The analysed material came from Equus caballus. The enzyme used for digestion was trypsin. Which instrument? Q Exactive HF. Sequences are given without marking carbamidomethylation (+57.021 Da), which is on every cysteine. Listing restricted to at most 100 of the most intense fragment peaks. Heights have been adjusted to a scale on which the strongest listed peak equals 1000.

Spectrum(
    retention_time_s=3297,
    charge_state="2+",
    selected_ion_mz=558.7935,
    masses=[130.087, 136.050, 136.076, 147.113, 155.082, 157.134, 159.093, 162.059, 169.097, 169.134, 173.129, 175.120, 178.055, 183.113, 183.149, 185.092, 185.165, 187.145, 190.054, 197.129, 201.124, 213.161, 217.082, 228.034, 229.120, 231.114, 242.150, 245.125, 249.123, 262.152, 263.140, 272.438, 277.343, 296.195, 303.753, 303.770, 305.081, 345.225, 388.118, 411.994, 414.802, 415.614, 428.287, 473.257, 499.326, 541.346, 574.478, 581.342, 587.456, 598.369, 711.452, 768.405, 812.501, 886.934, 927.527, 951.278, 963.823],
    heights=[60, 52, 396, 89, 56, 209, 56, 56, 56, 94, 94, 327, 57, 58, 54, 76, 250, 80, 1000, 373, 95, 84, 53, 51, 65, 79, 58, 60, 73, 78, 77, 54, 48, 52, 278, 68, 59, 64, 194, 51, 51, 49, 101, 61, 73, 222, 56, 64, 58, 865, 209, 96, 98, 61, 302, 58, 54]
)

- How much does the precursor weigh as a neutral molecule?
  With 1.00728 as the proton mass, (m/z − 1.00728) × 2 = 1115.572 Da.

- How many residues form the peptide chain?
  Residues: 10.

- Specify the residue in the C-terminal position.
  Arginine, i.e. R.

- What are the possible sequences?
  (+42.01)-M(+15.99)DTIGPVGLR
Confidence: very high

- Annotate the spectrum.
  175.12,y1
345.23,y3
541.35,y5
598.37,y6
711.45,y7
812.50,y8
927.53,y9
190.05,b1
305.08,b2
581.34,y6-NH3
388.12,b3-H2O
162.06,a1
155.08,internal GP
169.13,internal PV-CO
197.13,internal PV
217.08,internal DT

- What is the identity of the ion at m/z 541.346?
  The peak at m/z 541.346 comes from y5, that is, the last 5 residues (PVGLR), charge 1+.

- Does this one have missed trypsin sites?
  It has none.

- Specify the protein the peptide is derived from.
  Hexokinase-3 (HK3, F6Z3G9), residues 1 to 10.